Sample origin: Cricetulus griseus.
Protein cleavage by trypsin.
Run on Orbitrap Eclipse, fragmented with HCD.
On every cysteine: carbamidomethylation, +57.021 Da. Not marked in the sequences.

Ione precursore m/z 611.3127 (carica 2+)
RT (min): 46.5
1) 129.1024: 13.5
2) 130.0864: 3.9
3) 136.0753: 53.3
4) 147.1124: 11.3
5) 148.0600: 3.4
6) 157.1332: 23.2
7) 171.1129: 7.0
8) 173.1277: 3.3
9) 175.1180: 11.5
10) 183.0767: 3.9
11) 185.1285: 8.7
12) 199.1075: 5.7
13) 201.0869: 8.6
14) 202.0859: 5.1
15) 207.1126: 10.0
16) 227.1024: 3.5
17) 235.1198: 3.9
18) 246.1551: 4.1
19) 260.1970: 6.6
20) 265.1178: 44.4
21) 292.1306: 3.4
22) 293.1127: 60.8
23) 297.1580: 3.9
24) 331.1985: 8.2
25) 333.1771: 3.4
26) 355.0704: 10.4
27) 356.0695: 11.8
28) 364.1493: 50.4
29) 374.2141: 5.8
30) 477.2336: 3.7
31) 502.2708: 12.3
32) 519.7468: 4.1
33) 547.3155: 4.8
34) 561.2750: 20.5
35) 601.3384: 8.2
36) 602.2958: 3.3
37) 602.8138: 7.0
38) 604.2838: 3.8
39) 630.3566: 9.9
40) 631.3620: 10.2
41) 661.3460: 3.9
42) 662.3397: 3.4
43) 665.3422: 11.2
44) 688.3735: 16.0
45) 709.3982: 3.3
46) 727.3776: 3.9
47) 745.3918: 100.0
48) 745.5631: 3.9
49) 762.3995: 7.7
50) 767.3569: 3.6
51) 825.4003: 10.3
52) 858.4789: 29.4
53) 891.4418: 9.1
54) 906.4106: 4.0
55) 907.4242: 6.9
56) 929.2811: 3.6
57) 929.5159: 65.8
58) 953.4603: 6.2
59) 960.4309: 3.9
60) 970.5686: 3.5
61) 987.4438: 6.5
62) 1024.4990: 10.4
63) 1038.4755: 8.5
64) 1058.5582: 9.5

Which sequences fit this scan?
YEALGSVQQAR
Reliability: confident

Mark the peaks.
Imm-Y: 136.0753
int AL-CO: 157.1332
int LG: 171.1129
y1: 175.1180
int EA-H2O: 183.0767
int AL: 185.1285
int EA: 201.0869
y2: 246.1551
a2: 265.1178
b2: 293.1127
b3: 364.1493
y3: 374.2141
b4: 477.2336
y4: 502.2708
y5: 601.3384
y6: 688.3735
y7-H2O: 727.3776
y7: 745.3918
y8: 858.4789
y9: 929.5159
y10: 1058.5582

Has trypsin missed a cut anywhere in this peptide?
No missed cleavages.